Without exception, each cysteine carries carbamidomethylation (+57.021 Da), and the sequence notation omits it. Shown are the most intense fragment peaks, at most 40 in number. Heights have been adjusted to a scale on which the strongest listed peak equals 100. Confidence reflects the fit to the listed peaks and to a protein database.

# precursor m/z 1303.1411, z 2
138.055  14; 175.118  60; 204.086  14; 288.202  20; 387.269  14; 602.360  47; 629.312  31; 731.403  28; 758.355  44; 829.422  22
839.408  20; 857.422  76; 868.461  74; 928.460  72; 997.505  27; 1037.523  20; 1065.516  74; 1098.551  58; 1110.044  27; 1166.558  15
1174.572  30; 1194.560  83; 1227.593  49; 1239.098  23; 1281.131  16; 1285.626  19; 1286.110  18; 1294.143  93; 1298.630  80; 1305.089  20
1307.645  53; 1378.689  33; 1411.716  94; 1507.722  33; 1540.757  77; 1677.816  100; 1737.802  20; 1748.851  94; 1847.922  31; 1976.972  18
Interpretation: KEELEEVAHELAETEHENTVLR
Conf.: 99%
Could also be: nothing close
Theoretical neutral mass: 2604.2667 Da
Precursor mass error: +0.3 ppm
Matched intensity: 94%
Bond coverage: 19 of 21
Protein match: Outer dense fiber protein 2 (ODF2, Q5BJF6)
Position in protein: 159-180
Precursor neutral mass: 2604.268 Da
Explained peaks: 175.12 y1; 288.20 y2; 387.27 y3; 602.36 y5; 731.40 y6; 868.46 y7; 997.51 y8; 1098.55 y9; 1227.59 y10; 1298.63 y11; 1411.72 y12; 1540.76 y13; 1677.82 y14; 839.41 y14++; 1748.85 y15; 1847.92 y16; 1976.97 y17; 1110.04 y19++; 1174.57 y20++; 1239.10 y21++; 629.31 b5; 758.36 b6; 857.42 b7; 928.46 b8; 1065.52 b9; 1194.56 b10; 1307.65 b11; 1378.69 b12; 1507.72 b13; 1737.80 b15; 829.42 a7; 1037.52 a9; 1166.56 a10; 1294.14 precursor-H2O++

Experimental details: The sample originates from Homo sapiens. Experimental condition: material: ejaculated spermatozoa. Digestion protease: trypsin. Fragmented by HCD.